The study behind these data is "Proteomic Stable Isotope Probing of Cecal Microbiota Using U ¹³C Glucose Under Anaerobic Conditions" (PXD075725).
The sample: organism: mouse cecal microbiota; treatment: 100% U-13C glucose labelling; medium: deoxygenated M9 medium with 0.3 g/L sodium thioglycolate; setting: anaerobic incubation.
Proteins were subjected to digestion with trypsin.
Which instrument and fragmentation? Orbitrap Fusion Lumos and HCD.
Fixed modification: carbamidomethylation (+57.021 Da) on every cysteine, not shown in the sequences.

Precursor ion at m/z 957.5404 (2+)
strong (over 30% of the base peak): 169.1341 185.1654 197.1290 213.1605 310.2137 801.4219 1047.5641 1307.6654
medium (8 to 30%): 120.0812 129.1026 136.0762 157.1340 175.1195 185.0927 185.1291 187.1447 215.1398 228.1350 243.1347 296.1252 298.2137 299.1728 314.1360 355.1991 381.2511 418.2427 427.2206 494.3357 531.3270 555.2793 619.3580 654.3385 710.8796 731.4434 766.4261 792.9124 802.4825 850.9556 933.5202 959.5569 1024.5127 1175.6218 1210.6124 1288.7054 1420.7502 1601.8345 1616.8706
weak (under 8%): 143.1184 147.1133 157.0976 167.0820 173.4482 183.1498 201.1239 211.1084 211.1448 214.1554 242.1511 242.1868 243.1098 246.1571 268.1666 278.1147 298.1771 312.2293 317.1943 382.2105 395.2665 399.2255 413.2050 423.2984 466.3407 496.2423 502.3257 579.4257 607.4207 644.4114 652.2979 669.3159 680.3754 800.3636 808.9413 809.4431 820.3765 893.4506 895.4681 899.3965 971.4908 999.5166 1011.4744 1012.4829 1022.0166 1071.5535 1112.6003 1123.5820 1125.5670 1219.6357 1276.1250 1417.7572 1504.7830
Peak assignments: y11 (1307.6654), internal IPV (310.2137), b5 (494.3357), y1 (175.1195), b2 (185.1291), a2 (157.1340), y8 (1024.5127), y11++ (654.3385), immonium Y (136.0762), y14 (1616.8706), y12 (1420.7502), immonium F (120.0812), b3 (298.2137), y12++ (710.8796), y5 (619.3580), y6 (766.4261), y10 (1210.6124), y7 (895.4681), y9 (1123.5820), b6 (607.4207), b4 (395.2665), y14++ iso1 (809.4431), a5 (466.3407), internal PSVE (413.2050), y14++ (808.9413), internal LPS (298.1771), internal LIPV (423.2984), a6 (579.4257)
Likeliest peptide: ALIPVLPSVEEFPYAIR - firm, 99%
Modified residues: none; Calculated monoisotopic mass: 1913.0662 Da; Intensity explained: 32%; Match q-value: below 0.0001; Measured neutral mass: 1913.066 Da; Residues the ladder does not order: A1-L2, P13-I16